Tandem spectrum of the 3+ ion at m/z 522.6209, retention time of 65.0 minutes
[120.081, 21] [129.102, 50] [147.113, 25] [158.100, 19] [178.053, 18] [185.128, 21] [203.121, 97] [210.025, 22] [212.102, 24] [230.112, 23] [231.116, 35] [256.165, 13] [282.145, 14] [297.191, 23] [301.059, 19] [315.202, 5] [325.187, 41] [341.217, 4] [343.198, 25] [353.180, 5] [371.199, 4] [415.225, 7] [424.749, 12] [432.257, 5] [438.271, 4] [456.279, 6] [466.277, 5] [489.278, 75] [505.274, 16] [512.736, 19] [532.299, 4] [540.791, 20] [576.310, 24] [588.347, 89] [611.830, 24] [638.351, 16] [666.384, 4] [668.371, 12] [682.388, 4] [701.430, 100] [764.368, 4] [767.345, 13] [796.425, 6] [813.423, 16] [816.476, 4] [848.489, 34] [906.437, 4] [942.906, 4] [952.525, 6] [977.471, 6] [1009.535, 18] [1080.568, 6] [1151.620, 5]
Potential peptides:
#1 MVLAAAGGVNHDAIVK [high]
PTMs: none
Calculated mass: 1564.8395 Da
Precursor mass error: +0.8 ppm
Bond coverage: 9 of 15
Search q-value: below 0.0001
Observed mass: 1564.841 Da
Annotation: y(1) at 147.113 | y(6) at 682.388 | y(7) at 796.425 | y(9) at 952.525 | y(10) at 1009.535 | y(10)++ at 505.274 | y(11) at 1080.568 | y(11)++ at 540.791 | y(12) at 1151.620 | y(12)++ at 576.310 | y(13)++ at 611.830 | y(14)++ at 668.371 | b(2) at 231.116 | y(1)-H2O at 129.102 | a(2) at 203.121 | internal LAA at 256.165

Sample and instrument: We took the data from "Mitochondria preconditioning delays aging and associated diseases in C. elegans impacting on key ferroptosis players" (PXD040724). Species of origin: Caenorhabditis elegans. About 4000 worms per sample lysed with a TissueLyser II, in-solution tryptic digestion, micro-SPE clean-up, LC-MS/MS on a Q Exactive. Sample details: material: whole worms; extract: tryptic digest of worm lysate. The sample was digested using trypsin. MS instrument: Q Exactive.